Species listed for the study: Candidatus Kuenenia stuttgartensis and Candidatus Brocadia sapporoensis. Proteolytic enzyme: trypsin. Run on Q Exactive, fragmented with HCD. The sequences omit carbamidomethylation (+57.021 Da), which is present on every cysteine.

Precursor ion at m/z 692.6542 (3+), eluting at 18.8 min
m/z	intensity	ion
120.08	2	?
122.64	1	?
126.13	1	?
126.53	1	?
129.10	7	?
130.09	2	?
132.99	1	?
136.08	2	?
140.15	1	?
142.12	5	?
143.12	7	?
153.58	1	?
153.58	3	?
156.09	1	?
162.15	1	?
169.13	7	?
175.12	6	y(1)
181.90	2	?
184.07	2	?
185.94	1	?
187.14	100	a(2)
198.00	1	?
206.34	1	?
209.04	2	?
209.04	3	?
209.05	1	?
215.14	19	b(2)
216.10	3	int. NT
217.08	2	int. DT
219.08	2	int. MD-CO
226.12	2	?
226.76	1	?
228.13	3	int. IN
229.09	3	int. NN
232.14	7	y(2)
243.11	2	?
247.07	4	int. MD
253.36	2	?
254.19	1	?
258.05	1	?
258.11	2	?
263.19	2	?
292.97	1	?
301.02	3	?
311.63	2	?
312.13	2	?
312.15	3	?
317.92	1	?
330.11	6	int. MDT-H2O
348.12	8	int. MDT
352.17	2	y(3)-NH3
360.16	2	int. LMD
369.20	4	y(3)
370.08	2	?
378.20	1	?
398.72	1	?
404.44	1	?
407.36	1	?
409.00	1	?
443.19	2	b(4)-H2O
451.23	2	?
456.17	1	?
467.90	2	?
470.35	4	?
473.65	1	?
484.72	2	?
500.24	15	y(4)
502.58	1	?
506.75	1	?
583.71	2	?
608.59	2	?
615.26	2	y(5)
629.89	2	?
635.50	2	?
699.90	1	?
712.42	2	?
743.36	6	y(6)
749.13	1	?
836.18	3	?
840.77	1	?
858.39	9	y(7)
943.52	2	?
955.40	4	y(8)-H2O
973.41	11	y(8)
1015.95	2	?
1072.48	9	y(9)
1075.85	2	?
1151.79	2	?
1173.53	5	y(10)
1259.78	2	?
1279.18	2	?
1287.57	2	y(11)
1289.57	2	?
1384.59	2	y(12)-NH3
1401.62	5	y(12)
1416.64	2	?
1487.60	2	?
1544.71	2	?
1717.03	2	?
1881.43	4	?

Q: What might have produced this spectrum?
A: TLMDTINNTVN[Deamidated]DKDMHGR
Assignment confidence: very strong

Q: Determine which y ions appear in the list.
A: y1, y2, y3, y4, y5, y6, y7, y8, y9, y10, y11 and y12.

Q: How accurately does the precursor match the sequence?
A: Expected m/z 692.6543; deviation -0.2 ppm.

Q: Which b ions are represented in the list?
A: b2.